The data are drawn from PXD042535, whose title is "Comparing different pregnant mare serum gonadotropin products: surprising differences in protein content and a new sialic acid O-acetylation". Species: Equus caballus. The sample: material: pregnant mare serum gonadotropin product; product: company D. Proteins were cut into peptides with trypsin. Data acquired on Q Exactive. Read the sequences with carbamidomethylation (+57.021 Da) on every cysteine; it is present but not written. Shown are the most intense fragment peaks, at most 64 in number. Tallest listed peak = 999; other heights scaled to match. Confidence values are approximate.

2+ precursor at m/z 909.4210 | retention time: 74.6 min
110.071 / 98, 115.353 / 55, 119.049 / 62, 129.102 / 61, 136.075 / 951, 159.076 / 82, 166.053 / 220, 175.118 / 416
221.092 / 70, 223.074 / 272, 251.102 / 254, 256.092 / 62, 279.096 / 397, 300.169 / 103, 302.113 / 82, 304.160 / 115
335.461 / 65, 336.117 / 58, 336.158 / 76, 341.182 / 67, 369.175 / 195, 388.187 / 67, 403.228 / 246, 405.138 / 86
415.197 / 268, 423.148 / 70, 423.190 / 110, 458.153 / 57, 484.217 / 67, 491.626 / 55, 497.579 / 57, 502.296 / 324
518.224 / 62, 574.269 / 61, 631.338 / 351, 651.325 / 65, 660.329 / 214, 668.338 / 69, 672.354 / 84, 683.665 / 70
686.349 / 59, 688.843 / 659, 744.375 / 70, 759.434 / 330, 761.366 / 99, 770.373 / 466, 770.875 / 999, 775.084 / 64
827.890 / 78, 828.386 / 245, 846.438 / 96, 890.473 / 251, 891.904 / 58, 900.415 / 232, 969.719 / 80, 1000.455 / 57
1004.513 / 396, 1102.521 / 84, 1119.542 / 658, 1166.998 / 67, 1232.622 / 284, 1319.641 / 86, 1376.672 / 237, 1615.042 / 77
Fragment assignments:
175.12	y1 +R
304.16	y2 +E
403.23	y3 +V
502.30	y4 +V
631.34	y5 +E
759.43	y6 +K
890.47	y7 +M
1004.51	y8 +N
1119.54	y9 +D
1232.62	y10 +L
660.33	y11^2 +S
1376.67	y12 +G
688.84	y12^2
770.37	y13^2 +Y
827.89	y14^2 +D
279.10	b2 +YD
1102.52	y9-NH3
651.33	y11-H2O^2
761.37	y13-H2O^2
251.10	a2
900.42	parent-H2O^2
221.09	internal YG
336.12	internal DYG
423.15	internal DYGS
136.08	Imm-Y
Proposed peptide: YDYGSLDNMKEVVER
How sure: confident
PTMs: none; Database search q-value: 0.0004; Protein match: Maltase-glucoamylase (MGAM, A0A3Q2LDB5); Position in protein: 413-427; Observed mass: 1816.827 Da